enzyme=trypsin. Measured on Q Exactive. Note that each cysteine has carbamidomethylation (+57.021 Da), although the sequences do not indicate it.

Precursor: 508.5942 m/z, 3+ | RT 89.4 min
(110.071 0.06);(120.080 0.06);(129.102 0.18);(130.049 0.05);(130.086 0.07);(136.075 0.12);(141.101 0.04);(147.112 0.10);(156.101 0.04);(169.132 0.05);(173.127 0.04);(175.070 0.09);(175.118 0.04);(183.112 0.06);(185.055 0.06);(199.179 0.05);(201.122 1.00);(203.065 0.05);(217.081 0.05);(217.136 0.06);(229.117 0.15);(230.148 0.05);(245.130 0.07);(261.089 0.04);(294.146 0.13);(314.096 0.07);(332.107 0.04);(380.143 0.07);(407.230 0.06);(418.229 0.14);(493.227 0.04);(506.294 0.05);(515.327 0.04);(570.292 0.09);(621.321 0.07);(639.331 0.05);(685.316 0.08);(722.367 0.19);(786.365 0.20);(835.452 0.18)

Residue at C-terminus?
It is lysine (K).

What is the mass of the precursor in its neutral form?
Take the m/z, subtract 1.00728, multiply what remains by 3, and you get 1522.761 Da.

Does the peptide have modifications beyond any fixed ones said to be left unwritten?
No.

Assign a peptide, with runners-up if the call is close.
1) DSEMLIPVAHFHK [0.99]

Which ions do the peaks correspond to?
b7 786.365, y1-H2O 129.102, y7 835.452, y7++ 418.229, y1 147.112, a2 175.070, b3-H2O 314.096, y1-NH3 130.086, imm F 120.080, b2-H2O 185.055, imm H 110.071, b2 203.065, y5 639.331, b3 332.107, int(AHFH) 493.227